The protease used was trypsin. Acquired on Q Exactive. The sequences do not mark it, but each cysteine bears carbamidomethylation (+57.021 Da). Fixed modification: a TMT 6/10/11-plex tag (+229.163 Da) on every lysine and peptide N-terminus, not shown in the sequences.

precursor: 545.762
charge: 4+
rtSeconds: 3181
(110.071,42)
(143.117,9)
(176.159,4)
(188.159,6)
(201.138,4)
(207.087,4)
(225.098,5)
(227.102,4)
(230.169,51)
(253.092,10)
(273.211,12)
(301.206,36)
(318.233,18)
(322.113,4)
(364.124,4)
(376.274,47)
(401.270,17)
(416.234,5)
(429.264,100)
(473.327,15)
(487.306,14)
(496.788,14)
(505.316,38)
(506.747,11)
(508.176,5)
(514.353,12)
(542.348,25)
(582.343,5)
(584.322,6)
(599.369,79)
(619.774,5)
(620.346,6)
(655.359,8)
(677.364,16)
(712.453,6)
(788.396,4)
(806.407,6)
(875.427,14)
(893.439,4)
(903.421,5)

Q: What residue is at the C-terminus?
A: K, lysine.

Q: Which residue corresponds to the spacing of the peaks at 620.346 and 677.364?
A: The gap amounts to 57.018; the matching residue is glycine (G) at residue mass 57.021.

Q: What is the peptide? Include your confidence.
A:
- AQLGINEDHS(ph)EGDEK: 99%

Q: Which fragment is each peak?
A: 110.071 imm. H, 225.098 internal DH-CO, 230.169 cleaved tag, 253.092 internal DH, 273.211 a(1), 301.206 b(1), 376.274 y(1), 401.270 a(2), 429.264 b(2), 487.306 y(2)-H2O, 505.316 y(2), 506.747 y(7)-H3PO4²⁺, 514.353 a(3), 542.348 b(3), 582.343 b(4)-NH3, 599.369 b(4), 620.346 y(3), 677.364 y(4), 712.453 b(5), 788.396 y(5)-H2O, 806.407 y(5), 875.427 y(6)-H3PO4

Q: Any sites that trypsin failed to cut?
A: None.

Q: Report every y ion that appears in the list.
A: y1, y2, y3, y4 and y5.

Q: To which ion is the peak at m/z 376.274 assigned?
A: The annotation at m/z 376.274 is y(1), which stands for the last residue (K), charge 1+.